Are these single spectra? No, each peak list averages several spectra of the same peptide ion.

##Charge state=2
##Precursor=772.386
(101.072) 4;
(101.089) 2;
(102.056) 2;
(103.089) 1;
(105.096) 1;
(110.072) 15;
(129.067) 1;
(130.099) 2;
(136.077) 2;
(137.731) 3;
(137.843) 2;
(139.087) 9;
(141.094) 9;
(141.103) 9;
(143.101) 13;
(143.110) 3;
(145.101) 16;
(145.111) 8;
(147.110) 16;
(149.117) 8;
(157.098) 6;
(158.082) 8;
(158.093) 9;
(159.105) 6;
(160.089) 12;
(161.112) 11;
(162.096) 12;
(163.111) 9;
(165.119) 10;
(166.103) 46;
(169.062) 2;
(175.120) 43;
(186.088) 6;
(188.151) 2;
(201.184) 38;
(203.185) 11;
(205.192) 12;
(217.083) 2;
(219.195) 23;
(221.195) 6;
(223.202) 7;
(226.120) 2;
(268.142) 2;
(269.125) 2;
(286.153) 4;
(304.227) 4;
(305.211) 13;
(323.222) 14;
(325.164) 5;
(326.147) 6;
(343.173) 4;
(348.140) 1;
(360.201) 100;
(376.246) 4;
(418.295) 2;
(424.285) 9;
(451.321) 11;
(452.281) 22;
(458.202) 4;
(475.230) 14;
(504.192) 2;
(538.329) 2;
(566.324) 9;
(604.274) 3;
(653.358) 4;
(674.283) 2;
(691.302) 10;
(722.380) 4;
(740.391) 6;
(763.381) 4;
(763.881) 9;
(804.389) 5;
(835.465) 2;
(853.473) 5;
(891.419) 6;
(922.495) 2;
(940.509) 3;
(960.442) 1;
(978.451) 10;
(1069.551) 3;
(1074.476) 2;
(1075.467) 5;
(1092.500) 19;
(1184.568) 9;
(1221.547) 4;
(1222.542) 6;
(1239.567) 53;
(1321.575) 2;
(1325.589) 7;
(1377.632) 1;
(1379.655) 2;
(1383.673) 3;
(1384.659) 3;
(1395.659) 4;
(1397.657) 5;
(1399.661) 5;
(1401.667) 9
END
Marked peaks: 175.120 is y1 +R | 360.201 is y3 +GQ | 475.230 is y4 +D | 604.274 is y5 +E | 691.302 is y6 +S | 804.389 is y7 +L | 891.419 is y8 +S | 978.451 is y9 +S | 1092.500 is y10 +N | 452.281 is b1 +[iTRAQ8plex]-F | 566.324 is b2 +N | 653.358 is b3 +S | 740.391 is b4 +S | 853.473 is b5 +L | 940.509 is b6 +S | 1069.551 is b7 +E | 1184.568 is b8 +D | 158.093 is y1-NH3 | 286.153 is y2-NH3 | 343.173 is y3-NH3 | 458.202 is y4-NH3 | 674.283 is y6-NH3 | 960.442 is y9-H2O | 1074.476 is y10-H2O | 1075.467 is y10-NH3 | 722.380 is b4-H2O | 835.465 is b5-H2O | 922.495 is b6-H2O | 424.285 is a1 | 538.329 is a2 | 763.381 is parent-H2O^2+ | 763.881 is parent-NH3^2+ | 101.072 is imm. Q | 102.056 is imm. E | 305.211 is whole tag
Peptide call: [iTRAQ8plex]-FNSSLSEDGQR
Reliability: very high, 99%
Modifications: an iTRAQ 8-plex tag on the N-terminus
Theoretical neutral mass: 1542.7581 Da
Protein match: Dihydrolipoyllysine-residue acetyltransferase component of pyruvate dehydrogenase complex (aceF, P06959)
Position in protein: 477-487
Species: Escherichia coli
Residues the ladder does not order: G9-Q10

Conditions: This one is from Escherichia coli. How were the ions fragmented? By HCD.